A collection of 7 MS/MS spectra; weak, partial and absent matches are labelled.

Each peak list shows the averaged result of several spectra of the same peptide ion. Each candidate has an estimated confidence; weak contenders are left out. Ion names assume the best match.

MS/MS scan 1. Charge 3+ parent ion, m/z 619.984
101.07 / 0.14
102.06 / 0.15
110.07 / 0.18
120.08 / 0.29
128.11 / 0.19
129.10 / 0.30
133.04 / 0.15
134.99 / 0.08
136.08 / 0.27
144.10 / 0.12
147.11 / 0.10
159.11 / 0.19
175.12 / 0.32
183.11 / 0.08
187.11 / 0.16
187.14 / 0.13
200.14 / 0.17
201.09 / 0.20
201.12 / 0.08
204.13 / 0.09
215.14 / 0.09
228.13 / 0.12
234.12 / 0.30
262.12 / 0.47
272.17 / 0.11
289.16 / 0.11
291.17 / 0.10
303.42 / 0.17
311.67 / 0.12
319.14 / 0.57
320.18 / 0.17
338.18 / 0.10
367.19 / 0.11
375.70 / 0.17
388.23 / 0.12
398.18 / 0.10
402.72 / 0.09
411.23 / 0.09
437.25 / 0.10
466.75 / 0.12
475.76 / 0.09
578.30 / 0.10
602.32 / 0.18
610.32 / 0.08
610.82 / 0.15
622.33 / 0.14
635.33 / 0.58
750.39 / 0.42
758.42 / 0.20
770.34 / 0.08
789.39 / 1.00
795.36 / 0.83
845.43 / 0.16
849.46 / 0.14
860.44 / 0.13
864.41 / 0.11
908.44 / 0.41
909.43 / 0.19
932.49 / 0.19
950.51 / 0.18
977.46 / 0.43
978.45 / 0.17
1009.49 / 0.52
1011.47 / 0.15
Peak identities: y_1+ +R (175.12), y_2+ +N (289.16), y_3+ +V (388.23), y_4+ +W[+3.9949] (578.30), y_5+ +G (635.33), y_6+ +C[+57.0215] (795.36), y_6++ (398.18), y_7+ +L (908.44), y_8+ +T (1009.49), b_2+ +LS (201.12), b_3+ +H (338.18), b_4+ +V (437.25), b_6+ +GQ (622.33), b_6++ (311.67), b_7+ +Q (750.39), b_7++ (375.70), b_8+ +V (849.46), b_9+ +T (950.51), b_9++ (475.76), y_15-NH3++ (864.41), b_2-H2O+ (183.11), b_7-NH3++ (367.19), b_9-H2O+ (932.49), b_9-H2O++ (466.75), internal TL-CO (187.14), internal QV-CO (200.14), internal TL (215.14), internal QV (228.13), imm Q (101.07), imm H (110.07), imm C(cam) (133.04)
Best match: LSHVGQQVTLC[+57.0215]GW[+3.9949]VNR
P(correct): 99%

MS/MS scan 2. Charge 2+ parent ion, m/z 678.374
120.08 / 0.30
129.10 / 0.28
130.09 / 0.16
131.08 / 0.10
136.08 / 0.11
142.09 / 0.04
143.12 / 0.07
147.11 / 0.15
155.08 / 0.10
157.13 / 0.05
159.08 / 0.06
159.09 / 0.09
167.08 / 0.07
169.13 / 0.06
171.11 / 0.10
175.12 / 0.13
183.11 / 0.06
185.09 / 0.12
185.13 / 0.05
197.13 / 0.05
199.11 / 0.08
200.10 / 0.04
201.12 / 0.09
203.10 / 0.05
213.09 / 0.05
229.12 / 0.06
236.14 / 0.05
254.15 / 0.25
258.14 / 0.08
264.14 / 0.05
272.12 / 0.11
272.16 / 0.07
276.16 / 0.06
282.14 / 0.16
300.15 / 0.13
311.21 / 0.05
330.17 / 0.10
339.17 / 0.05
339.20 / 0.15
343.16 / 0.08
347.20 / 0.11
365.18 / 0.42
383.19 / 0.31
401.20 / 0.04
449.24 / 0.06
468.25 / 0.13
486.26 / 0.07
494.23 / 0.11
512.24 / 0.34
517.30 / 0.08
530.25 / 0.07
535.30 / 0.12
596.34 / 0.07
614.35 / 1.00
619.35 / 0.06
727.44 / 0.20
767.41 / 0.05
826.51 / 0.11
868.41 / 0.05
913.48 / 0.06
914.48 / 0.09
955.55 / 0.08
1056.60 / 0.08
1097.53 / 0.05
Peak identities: y_1+ +K (147.11), y_2+ +E (276.16), y_3+ +A (347.20), y_5+ +GL (517.30), y_6+ +P (614.35), y_7+ +I (727.44), y_8+ +V (826.51), y_9+ +E (955.55), y_10+ +T (1056.60), b_1+ +[+27.9949]-I (142.09), b_2+ +G (199.11), b_3+ +T (300.15), b_4+ +T (401.20), b_5+ +E (530.25), y_1-H2O+ (129.10), y_1-NH3+ (130.09), y_2-H2O+ (258.14), y_3-NH3+ (330.17), y_6-H2O+ (596.34), b_3-H2O+ (282.14), b_4-H2O+ (383.19), b_5-H2O+ (512.24), a_2+ (171.11), a_3+ (272.16), internal GT-CO (131.08), internal PG (155.08), internal LA-CO (157.13), internal GT (159.08), internal TT-H2O (185.09), internal LA (185.13), internal EV-CO (201.12), internal TT (203.10), internal EV (229.12), internal PGLA (339.20), internal PGLAE (468.25)
Best match: [+27.9949]-IGTTEVIPGLAEK
P(correct): 95%

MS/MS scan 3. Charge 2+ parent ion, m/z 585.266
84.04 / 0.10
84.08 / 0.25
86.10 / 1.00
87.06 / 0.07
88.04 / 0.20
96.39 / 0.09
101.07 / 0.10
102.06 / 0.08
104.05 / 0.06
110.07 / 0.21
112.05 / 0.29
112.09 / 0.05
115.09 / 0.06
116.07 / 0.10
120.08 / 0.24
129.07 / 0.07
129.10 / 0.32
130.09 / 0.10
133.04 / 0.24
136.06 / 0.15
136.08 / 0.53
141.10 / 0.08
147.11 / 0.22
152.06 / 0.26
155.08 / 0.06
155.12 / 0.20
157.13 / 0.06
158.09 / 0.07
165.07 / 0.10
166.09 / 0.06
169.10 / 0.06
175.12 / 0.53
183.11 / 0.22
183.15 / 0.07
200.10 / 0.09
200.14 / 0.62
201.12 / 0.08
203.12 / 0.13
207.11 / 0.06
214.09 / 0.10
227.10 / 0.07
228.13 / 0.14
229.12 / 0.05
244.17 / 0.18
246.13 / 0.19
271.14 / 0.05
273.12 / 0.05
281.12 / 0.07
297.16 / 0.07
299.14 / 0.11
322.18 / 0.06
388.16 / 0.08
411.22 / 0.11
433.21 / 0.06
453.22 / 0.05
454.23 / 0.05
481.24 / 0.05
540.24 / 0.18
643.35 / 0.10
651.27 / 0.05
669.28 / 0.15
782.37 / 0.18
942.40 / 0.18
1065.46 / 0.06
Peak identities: y_1+ +R (175.12), y_4+ +SYD (540.24), y_5+ +E (669.28), y_6+ +L (782.37), y_7+ +C[+57.0215] (942.40), b_2+ +NL (228.13), b_3+ +C[+57.0215] (388.16), y_1-NH3+ (158.09), y_2-NH3+ (273.12), y_5-H2O+ (651.27), a_1+ (87.06), a_2+ (200.14), imm E-H2O (84.04), imm L/I (86.10), imm D (88.04), imm E (102.06), imm R-NH3 (112.09), imm C(cam) (133.04), imm Y (136.08)
Best match: NLC[+57.0215]LESYDR
P(correct): 99%

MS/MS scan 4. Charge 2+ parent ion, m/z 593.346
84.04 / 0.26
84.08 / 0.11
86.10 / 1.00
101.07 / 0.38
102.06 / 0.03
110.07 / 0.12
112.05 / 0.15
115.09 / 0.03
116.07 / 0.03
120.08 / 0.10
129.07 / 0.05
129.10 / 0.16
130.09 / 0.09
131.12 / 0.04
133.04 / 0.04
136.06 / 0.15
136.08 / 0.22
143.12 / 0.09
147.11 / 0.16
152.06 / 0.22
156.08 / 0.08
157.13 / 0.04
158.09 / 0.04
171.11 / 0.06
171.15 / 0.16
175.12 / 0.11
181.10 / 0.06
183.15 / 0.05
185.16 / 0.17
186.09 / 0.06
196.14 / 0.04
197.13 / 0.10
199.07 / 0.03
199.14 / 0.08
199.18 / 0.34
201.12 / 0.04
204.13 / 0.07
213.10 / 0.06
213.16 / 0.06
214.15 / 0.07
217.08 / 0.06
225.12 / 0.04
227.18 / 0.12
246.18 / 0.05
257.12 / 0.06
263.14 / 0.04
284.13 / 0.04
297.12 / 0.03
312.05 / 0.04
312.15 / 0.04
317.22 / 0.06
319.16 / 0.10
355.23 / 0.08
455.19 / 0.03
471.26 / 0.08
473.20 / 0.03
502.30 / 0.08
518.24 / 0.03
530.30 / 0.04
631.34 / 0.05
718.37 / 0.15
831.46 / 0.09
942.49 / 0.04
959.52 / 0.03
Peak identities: y_1+ +K (147.11), y_2+ +V (246.18), y_3+ +A (317.22), y_5+ +GQ (502.30), y_6+ +Q[+0.9840] (631.34), y_7+ +S (718.37), y_8+ +L (831.46), y_9+ +Q (959.52), b_2+ +LL (227.18), b_3+ +Q (355.23), y_1-H2O+ (129.10), y_1-NH3+ (130.09), y_9-NH3+ (942.49), y_9-H2O++ (471.26), a_2+ (199.18), internal GQA (257.12), imm Q-NH3 (84.04), imm K-NH3 (84.08), imm L/I (86.10), imm Q (101.07)
Best match: LLQLSQ[+0.9840]GQAVK
P(correct): 95%

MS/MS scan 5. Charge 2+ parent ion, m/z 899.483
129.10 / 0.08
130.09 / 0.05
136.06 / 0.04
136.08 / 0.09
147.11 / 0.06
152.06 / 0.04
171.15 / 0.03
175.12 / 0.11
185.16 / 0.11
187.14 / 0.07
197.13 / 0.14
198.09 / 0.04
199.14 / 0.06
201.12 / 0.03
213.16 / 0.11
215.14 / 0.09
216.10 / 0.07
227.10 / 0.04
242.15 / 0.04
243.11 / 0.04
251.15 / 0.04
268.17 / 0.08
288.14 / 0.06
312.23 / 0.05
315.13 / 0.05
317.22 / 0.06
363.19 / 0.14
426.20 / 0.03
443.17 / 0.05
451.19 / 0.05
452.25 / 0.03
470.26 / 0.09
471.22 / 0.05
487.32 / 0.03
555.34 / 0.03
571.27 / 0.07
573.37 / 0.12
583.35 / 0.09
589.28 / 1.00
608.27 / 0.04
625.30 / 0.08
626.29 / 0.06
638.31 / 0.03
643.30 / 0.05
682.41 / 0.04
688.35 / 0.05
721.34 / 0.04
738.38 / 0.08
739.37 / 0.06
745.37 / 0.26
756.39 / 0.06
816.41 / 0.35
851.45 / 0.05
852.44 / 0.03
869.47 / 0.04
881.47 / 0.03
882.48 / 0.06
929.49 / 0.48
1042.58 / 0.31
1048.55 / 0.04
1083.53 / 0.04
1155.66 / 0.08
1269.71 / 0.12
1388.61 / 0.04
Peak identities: y_1+ +K (147.11), y_3+ +SE (363.19), y_5+ +PE (589.28), y_6+ +V (688.35), y_7+ +G (745.37), y_8+ +A (816.41), y_9+ +I (929.49), y_10+ +I (1042.58), y_11+ +L (1155.66), y_12+ +N (1269.71), b_2+ +IT (215.14), b_6+ (643.30), b_7+ +L (756.39), y_1-H2O+ (129.10), y_1-NH3+ (130.09), y_5-H2O+ (571.27), b_2-H2O+ (197.13), b_3-H2O+ (268.17), b_6-H2O+ (625.30), b_7-H2O+ (738.38), b_8-NH3+ (852.44), a_2+ (187.14), internal PE (227.10), internal IAG (242.15), internal QN (243.11), internal AN[+0.9840]Q (315.13), internal PESE (443.17), internal N[+0.9840]QNL (471.22)
Best match: ITAN[+0.9840]QNLIIAGVPESEK
P(correct): 60%
Alternative assignments: ITANQ[+0.9840]NLIIAGVPESEK [35%]
These differ only in where the modification sits.

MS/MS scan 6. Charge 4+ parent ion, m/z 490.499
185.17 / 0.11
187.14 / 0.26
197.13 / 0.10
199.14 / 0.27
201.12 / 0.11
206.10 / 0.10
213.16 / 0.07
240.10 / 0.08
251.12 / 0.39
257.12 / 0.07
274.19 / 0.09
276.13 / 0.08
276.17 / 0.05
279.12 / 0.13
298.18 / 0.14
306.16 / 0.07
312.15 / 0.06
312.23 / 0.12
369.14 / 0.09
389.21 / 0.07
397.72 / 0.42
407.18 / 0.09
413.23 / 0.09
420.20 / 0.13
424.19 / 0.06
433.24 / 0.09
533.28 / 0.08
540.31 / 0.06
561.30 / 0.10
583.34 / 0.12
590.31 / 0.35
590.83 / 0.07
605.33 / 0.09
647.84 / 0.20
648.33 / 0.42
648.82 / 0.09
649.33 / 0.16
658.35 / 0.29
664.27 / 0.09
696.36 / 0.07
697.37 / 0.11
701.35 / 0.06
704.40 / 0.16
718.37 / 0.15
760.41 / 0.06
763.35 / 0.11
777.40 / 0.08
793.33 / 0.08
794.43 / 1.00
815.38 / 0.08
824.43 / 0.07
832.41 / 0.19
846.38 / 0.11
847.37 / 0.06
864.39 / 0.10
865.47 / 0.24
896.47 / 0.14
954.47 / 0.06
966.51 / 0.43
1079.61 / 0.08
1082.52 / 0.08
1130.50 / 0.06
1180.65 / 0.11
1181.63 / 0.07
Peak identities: y_2+ +TR (276.17), y_3+ +H (413.23), y_5+ +GL (583.34), y_6+ +N (697.37), y_7+ +P (794.43), y_7++ (397.72), y_8+ +A (865.47), y_8++ (433.24), y_9+ +T (966.51), y_10+ +I (1079.61), y_10++ (540.31), y_11+ +T (1180.65), y_11++ (590.83), y_7-NH3+ (777.40), y_7-NH3++ (389.21), y_13-NH3++ (696.36), y_14-NH3++ (760.41), y_15-NH3++ (824.43)
Best match: M[+15.9949]FQQEVTITAPNGLHTR
P(correct): 99%

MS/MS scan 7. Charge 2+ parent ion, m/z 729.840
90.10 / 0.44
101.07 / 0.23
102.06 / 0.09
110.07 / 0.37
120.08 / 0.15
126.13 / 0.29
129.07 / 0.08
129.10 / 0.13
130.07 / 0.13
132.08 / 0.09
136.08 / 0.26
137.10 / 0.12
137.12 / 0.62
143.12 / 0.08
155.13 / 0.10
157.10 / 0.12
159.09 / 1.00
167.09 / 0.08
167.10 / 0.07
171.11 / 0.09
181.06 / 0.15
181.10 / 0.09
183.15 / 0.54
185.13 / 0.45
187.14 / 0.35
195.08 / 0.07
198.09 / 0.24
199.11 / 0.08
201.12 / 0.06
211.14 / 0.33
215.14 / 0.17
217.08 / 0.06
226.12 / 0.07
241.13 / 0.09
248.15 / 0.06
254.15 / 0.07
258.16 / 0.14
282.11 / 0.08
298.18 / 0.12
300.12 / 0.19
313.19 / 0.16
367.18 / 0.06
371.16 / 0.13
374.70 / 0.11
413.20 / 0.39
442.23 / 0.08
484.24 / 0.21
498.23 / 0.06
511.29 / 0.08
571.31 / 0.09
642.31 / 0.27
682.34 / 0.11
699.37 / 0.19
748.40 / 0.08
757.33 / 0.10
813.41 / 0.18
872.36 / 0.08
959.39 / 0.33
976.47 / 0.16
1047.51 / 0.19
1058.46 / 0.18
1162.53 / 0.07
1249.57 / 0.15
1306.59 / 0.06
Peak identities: y_1+ +R[+10.0083] (185.13), y_2+ +Q (313.19), y_3+ +E (442.23), y_5+ +AE (642.31), y_6+ +D (757.33), y_7+ +D (872.36), y_8+ +S (959.39), y_9+ +V (1058.46), b_2+ +TL (215.14), a_2+ (187.14), imm Q (101.07), imm E (102.06), imm W (159.09)
Best match: TLWVSDDAEEQR[+10.0083]
P(correct): 99%

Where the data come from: Sample source (organism): Escherichia coli. Fragmented using HCD.